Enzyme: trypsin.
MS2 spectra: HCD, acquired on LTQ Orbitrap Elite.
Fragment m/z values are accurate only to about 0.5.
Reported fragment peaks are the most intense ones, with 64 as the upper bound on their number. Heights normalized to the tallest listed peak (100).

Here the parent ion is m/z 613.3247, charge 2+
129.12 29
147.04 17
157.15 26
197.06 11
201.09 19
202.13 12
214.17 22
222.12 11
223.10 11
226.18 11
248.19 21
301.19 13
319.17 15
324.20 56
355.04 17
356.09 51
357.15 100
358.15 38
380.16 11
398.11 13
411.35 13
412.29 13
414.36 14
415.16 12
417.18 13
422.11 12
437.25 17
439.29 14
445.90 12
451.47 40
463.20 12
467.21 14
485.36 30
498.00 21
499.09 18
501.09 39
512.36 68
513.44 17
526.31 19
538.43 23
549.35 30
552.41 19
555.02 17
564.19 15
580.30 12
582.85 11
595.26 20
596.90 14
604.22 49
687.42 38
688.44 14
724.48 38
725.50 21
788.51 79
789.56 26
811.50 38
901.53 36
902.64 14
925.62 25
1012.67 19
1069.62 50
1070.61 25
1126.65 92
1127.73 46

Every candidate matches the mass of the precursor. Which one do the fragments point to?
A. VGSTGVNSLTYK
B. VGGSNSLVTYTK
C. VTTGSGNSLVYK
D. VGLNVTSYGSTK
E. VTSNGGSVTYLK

Answer: B, VGGSNSLVTYTK. Matched b and y ions stand at 9 for A, 16 for B, 7 for C, 8 for D and 7 for E.

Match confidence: near certain, 99%
Annotation: 147.04 (y1+ +K); 248.19 (y2+ +T); 411.35 (y3+ +Y); 512.36 (y4+ +T); 724.48 (y6+ +LV); 811.50 (y7+ +S); 925.62 (y8+ +N); 1012.67 (y9+ +S); 1069.62 (y10+ +G); 1126.65 (y11+ +G); 157.15 (b2+ +VG); 214.17 (b3+ +G); 301.19 (b4+ +S); 129.12 (a2+ or y1-H2O+); 604.22 (parent-H2O++); 513.44 (y4+ M+1); 725.50 (y6+ M+1); 1070.61 (y10+ M+1); 1127.73 (y11+ M+1)